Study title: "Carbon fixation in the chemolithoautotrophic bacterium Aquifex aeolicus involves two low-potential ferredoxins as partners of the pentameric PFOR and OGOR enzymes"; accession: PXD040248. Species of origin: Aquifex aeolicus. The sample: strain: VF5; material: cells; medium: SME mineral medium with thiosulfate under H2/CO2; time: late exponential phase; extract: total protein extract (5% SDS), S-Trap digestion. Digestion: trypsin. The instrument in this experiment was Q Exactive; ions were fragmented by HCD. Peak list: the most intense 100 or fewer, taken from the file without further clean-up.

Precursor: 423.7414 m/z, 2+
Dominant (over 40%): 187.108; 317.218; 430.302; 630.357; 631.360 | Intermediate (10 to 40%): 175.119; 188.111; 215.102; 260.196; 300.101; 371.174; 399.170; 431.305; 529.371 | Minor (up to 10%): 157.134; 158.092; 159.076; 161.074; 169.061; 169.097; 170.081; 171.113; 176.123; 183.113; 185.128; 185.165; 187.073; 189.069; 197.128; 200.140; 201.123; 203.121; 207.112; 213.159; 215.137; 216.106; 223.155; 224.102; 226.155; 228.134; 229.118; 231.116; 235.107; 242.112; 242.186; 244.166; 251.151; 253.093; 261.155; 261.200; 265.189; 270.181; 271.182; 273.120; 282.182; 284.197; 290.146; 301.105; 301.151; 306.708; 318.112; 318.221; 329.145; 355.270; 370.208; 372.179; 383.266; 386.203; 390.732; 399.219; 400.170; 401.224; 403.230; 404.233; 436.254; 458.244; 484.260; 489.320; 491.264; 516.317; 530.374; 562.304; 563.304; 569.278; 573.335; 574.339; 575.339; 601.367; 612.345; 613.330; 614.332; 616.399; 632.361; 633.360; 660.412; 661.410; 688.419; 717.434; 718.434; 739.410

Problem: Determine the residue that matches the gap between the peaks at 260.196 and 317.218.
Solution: The gap comes to 57.022. The residue that fits is glycine (G), residue mass 57.021.

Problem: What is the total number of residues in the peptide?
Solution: It contains 8 residues.

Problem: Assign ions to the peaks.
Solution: 260.20: y2 | 317.22: y3 | 430.30: y4 | 529.37: y5 | 265.19: y5(2+) | 660.41: y6 | 717.43: y7 | 187.07: b2 | 318.11: b3 | 242.19: y2-18 | 169.06: b2-18 | 300.10: b3-18 | 399.17: b4-18 | 569.28: b6-18 | 159.08: a2 | 270.18: int VIG | 284.20: int IGI | 383.27: int VIGI | 401.22: int GMVI | 261.20: y2 M+1 | 271.18: int VIG M+1 | 301.11: b3-18 M+1 | 318.22: y3 M+1 | 400.17: b4-18 M+1 | 431.31: y4 M+1 | 530.37: y5 M+1 | 661.41: y6 M+1 | 718.43: y7 M+1

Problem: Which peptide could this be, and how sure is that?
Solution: EGMVIGIK (very strong, 99%)

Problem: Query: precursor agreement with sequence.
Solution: The error is +0.2 ppm, given a calculated m/z of 423.7413.

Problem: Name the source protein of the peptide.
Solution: Large ribosomal subunit protein bL9 (rplI, O67830), residues 73 to 80.

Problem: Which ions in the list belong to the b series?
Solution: b2 and b3.

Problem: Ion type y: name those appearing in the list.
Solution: y2, y3, y4, y5, y6 and y7.